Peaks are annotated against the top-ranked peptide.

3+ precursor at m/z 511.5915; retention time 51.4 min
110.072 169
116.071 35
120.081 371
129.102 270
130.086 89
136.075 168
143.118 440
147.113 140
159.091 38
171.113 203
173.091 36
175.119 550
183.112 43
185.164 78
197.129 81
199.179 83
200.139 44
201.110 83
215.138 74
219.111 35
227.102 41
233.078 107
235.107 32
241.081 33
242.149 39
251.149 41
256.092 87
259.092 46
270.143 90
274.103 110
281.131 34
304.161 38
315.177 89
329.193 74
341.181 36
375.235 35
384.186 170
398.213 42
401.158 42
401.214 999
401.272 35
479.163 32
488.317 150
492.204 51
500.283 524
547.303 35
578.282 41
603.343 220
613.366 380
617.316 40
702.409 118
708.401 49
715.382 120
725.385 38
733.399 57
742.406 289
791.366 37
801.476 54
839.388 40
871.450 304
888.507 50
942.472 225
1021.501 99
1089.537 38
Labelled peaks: 175.119 = y1, 304.161 = y2, 401.214 = y3, 201.110 = y3++, 500.283 = y4, 613.366 = y5, 742.406 = y6, 871.450 = y7, 171.113 = b2, 242.149 = b3, 791.366 = b8, 384.186 = y3-NH3, 725.385 = y6-NH3, 143.118 = a2, 197.129 = int(VP), 219.111 = int(FA), 227.102 = int(PE), 241.081 = int(EE-H2O), 256.092 = int(ASD-H2O), 259.092 = int(EE), 274.103 = int(ASD), 120.081 = immonium F
Possible peptides: {"AVASDFAEEIVPER": "secure, 99%"}
Molecular formula: C67H105N17O24 | Theoretical neutral mass: 1531.7518 Da | Matched intensity: 59% | Cleavages seen: 9 of 13 | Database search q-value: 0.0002 | From protein: Uncharacterized protein LOC113218812 isoform X1 (LOC113218812, A0A7M7L734) | Protein positions: 212-225 | Species: Apis mellifera | Order not shown by the fragments: A1-V2, S4-A7

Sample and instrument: Organism(s): Apis mellifera. The study asks why honey bees selected for royal jelly production raise far more queens, focusing on sensory differences in nurse bees. Antennal proteomes of nurse bees from unselected Italian bees and royal jelly bees (3 colonies each) were compared by label-free quantification. Cleaved with trypsin. Source instrument: Q Exactive.